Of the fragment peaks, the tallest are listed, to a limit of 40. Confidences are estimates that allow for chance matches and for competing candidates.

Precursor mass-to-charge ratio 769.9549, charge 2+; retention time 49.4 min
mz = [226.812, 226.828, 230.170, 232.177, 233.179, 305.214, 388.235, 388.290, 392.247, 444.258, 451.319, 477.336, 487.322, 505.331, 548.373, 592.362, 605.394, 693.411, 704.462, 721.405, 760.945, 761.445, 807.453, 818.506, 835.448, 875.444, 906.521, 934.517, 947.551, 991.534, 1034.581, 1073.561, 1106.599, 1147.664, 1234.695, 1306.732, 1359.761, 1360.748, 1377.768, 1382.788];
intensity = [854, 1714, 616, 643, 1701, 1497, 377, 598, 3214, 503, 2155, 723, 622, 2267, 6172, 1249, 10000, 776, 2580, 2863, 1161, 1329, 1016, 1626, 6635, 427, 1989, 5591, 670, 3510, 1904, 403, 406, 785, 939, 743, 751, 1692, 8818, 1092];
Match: (+304.21)-SISENVGPK(+304.21)
Confidence: very high, 99%
Modifications: a TMTpro tag on the N-terminus and a TMTpro tag on K9
Calculated mass: 1537.8961 Da
Precursor mass error: -0.6 ppm
Share of listed intensity explained: 73%
Backbone bonds with an ion: 8 of 8
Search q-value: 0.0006
Measured neutral mass: 1537.895 Da
Matched peaks: 451.319 y1 | 548.373 y2 | 605.394 y3 | 704.462 y4 | 818.506 y5 | 947.551 y6 | 1034.581 y7 | 1147.664 y8 | 392.247 b1 | 505.331 b2 | 592.362 b3 | 721.405 b4 | 835.448 b5 | 934.517 b6 | 991.534 b7 | 487.322 b2-H2O | 477.336 a2 | 693.411 a4 | 807.453 a5 | 906.521 a6 | 760.945 parent-H2O++ | 761.445 parent-NH3++ | 305.214 intact tag

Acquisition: Proteins were digested with trypsin. MS used: Orbitrap Fusion Lumos.